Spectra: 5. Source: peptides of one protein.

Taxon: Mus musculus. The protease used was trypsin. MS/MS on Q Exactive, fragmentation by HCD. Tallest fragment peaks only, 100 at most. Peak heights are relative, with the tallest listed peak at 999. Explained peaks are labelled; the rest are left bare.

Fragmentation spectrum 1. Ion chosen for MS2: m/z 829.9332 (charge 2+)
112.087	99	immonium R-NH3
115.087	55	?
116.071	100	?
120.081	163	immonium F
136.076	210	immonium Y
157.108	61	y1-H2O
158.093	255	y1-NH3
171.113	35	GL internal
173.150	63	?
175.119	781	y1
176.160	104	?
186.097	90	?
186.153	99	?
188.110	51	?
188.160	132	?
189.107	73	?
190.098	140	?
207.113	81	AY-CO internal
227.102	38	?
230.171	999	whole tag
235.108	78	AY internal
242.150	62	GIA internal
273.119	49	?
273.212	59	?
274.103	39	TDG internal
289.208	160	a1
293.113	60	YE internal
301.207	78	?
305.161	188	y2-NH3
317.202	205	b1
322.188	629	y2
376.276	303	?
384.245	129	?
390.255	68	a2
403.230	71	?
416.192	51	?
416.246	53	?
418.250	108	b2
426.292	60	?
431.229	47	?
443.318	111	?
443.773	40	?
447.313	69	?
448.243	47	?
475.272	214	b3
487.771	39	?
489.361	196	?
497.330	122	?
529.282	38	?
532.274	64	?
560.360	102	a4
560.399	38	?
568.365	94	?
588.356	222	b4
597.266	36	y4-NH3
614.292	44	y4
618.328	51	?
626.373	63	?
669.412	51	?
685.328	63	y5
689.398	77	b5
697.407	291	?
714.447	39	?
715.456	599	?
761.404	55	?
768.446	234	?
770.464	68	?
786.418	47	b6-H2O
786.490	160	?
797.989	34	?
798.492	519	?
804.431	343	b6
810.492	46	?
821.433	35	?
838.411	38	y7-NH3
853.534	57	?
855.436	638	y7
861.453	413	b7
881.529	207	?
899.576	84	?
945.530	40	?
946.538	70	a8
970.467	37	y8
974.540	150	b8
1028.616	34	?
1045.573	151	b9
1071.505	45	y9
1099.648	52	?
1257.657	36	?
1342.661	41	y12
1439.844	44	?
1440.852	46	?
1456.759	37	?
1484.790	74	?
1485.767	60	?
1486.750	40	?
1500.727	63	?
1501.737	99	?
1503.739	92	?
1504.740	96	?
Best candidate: [TMT6plex]-STGLTDGIAYEFR (prob. 99%)

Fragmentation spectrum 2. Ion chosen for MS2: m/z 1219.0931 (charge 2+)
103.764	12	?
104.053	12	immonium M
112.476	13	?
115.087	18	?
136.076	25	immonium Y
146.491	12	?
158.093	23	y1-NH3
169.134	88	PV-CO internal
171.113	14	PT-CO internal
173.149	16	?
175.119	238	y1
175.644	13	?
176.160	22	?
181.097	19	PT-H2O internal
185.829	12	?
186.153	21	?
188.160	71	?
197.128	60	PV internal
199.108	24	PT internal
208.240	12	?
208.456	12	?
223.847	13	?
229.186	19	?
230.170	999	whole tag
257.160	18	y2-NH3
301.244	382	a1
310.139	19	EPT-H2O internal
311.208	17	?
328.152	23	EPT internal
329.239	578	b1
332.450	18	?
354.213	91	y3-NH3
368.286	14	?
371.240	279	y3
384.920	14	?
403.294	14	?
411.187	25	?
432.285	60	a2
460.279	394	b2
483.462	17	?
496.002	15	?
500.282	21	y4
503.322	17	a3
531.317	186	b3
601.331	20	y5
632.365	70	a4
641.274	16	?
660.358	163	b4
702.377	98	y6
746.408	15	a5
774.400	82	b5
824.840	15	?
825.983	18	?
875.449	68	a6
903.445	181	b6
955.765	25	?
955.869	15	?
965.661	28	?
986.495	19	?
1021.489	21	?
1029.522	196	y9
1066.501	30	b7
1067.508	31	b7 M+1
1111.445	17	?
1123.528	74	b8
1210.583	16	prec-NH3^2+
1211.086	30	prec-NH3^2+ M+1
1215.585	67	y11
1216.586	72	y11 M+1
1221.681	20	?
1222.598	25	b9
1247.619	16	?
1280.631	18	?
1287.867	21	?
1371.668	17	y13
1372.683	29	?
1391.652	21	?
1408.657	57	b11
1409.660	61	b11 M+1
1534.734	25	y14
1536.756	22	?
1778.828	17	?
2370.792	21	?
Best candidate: [TMT6plex]-VMAENEYGVGEPTETTEPVR (prob. 99%)

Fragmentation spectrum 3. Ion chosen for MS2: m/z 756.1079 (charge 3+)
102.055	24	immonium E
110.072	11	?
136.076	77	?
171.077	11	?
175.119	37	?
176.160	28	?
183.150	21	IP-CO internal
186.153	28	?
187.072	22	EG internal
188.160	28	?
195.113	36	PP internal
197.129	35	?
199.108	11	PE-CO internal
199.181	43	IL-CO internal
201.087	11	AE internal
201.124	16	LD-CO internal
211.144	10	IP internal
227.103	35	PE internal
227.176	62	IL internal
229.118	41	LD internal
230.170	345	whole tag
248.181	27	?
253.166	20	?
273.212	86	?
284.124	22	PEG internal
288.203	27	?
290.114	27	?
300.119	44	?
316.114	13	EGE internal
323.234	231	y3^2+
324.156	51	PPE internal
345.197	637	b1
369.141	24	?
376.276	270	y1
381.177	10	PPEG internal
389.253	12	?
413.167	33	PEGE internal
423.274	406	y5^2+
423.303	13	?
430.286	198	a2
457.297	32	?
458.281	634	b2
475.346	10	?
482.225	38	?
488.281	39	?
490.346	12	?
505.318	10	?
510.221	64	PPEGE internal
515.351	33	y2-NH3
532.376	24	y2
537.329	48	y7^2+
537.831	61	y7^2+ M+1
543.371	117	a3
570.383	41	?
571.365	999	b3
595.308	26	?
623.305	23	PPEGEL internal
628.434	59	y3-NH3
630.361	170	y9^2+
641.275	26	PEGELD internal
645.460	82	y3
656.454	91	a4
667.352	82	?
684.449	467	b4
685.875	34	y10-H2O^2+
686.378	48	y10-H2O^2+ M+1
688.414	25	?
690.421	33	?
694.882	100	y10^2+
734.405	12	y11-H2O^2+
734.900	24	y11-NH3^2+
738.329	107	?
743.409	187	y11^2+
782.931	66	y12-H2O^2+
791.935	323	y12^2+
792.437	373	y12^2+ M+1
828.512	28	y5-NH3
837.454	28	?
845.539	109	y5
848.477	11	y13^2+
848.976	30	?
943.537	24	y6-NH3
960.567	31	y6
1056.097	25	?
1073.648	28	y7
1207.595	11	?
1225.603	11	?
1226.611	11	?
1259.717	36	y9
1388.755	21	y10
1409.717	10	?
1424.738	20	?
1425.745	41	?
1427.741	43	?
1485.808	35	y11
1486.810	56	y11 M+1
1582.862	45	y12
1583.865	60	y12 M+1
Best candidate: [TMT6plex]-DILIPPEGELDAELRK[TMT6plex] (prob. 99%)

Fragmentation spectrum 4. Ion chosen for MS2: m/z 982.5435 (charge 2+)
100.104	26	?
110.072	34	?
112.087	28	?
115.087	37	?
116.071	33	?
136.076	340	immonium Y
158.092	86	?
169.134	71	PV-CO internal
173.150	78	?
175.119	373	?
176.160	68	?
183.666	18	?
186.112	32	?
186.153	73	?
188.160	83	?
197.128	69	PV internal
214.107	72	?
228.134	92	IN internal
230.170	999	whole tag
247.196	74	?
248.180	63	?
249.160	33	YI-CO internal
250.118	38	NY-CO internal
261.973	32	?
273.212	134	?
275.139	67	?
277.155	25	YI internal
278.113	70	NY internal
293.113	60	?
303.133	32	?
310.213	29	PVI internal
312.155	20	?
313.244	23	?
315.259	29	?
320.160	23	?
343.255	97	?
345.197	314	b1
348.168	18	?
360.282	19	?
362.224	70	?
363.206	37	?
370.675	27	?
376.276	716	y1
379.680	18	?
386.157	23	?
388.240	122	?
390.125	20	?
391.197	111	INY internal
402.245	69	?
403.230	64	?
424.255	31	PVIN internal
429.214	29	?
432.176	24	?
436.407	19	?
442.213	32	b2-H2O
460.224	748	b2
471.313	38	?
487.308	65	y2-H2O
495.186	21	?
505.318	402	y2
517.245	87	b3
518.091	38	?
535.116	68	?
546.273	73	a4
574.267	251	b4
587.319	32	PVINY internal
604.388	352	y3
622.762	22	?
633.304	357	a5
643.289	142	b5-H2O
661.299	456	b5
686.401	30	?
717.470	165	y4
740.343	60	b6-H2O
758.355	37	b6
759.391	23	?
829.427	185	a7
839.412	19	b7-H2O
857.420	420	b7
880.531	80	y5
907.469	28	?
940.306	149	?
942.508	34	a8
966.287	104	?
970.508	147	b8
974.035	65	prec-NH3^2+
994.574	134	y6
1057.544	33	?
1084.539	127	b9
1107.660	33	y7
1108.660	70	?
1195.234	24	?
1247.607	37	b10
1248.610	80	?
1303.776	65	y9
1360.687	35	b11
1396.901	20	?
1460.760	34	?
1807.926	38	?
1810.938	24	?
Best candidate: [TMT6plex]-DDGGSPVINYIVEK[TMT6plex] (prob. 99%)

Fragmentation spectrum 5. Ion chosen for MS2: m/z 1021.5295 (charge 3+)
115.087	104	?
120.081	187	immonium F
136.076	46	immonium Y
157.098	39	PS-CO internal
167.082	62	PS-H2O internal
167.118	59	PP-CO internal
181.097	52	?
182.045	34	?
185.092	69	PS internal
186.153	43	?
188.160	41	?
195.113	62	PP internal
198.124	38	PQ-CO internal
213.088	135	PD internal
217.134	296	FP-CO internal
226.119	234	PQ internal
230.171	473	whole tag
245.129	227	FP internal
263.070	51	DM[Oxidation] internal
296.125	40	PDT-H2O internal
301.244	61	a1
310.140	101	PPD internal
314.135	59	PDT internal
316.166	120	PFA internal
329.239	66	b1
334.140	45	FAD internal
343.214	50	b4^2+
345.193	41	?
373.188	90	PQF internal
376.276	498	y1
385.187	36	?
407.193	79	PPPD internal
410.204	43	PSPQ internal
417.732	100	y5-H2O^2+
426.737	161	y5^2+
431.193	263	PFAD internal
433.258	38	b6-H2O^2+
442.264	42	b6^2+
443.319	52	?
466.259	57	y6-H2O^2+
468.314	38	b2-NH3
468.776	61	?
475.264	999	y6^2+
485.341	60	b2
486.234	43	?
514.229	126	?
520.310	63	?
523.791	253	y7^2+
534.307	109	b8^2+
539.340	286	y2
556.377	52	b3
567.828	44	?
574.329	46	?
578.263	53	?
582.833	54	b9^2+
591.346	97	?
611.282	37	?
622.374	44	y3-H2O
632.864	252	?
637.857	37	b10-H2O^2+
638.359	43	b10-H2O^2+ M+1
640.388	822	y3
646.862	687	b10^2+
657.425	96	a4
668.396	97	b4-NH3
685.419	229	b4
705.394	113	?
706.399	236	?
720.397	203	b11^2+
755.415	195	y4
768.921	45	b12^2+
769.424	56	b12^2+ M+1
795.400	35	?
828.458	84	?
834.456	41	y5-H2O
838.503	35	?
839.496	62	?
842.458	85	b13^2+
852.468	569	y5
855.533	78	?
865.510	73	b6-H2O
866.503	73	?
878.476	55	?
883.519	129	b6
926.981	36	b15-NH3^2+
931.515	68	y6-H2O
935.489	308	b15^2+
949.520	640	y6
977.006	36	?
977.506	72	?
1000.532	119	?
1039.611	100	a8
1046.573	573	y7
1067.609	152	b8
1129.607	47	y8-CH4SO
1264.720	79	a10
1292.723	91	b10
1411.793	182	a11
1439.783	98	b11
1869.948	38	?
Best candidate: [TMT6plex]-VRAEPTPSPQFPFADM[Oxidation]PPPDTYK[TMT6plex] (prob. 99%)

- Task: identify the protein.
  Titin (Ttn, A2ASS6).